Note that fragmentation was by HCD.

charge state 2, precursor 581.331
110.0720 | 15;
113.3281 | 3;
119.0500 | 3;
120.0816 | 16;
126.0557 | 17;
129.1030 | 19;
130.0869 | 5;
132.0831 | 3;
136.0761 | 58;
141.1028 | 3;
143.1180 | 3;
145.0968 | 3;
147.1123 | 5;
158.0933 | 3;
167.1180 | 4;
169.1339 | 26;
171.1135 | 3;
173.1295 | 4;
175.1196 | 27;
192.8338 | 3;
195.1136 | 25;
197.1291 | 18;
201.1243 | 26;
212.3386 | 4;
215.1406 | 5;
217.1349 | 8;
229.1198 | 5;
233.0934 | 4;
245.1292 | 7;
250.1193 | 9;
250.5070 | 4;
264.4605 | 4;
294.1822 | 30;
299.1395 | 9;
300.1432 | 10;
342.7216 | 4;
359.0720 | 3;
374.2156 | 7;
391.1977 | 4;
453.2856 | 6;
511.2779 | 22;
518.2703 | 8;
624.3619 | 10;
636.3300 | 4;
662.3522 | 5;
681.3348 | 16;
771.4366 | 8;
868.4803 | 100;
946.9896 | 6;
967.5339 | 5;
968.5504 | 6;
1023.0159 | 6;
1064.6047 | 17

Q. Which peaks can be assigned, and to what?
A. {"175.1196": "y1", "374.2156": "y3", "511.2779": "y4", "624.3619": "y5", "771.4366": "y6", "868.4803": "y7", "1064.6047": "y9", "195.1136": "b2", "294.1822": "b3", "158.0933": "y1-NH3", "167.1180": "a2", "169.1339": "internal-PV-CO", "197.1291": "internal-PV", "217.1349": "internal-PF-CO", "245.1292": "internal-PF", "110.0720": "immonium H", "120.0816": "immonium F"}

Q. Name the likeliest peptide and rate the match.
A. PPVPFLHAQR
Chance of being right: 99%
Also possible: none close

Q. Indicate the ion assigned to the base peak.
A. Peak m/z 868.4803 -> y7: the last 7 residues (PFLHAQR), charge 1+.